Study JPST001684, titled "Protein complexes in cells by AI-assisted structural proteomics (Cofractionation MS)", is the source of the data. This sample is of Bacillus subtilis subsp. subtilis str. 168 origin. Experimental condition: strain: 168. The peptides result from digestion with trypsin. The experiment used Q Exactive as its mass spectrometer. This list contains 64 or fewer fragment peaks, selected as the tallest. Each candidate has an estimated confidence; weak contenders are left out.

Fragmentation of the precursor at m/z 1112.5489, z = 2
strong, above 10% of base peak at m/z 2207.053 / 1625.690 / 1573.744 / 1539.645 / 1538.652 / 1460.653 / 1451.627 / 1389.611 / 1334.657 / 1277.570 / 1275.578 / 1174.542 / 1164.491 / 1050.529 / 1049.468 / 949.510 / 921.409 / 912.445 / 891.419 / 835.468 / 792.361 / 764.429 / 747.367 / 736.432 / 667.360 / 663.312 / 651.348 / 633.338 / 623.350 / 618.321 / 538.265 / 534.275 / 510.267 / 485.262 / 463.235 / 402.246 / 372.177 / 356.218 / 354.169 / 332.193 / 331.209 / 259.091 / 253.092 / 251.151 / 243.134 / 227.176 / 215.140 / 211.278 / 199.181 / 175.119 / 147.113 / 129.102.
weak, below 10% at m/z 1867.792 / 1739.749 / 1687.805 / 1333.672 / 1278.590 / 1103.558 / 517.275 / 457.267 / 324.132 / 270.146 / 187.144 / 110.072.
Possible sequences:
* TLADHLLANTPADVEEAMGQK: high
PTMs: none; Theoretical neutral mass: 2223.0841 Da; Precursor error: -0.4 ppm; Bonds covered: 15 of 20; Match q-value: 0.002; Protein's organism: Bacillus subtilis; Measured neutral mass: 2223.083 Da; Cleavage: one end was not made by the enzyme; Order not shown by the fragments: T1-L2, A3-D4, P11-D13, G19-Q20
Assignments:
mz,ion
147.113,y1
332.193,y3
463.235,y4
534.275,y5
663.312,y6
792.361,y7
891.419,y8
1174.542,y11
1275.578,y12
1389.611,y13
1460.653,y14
1573.744,y15
912.445,y17 2+
215.140,b2
538.265,b5
651.348,b6
764.429,b7
835.468,b8
949.510,b9
1333.672,b13
129.102,y1-H2O
633.338,b6-H2O
517.275,b10-NH3 2+
187.144,a2
510.267,a5
623.350,a6
736.432,a7
1103.558,parent-H2O 2+
199.181,int LL-CO
227.176,int LL
251.151,int HL
253.092,int DH
259.091,int EE
270.146,int TPA
324.132,int ADH
110.072,imm. H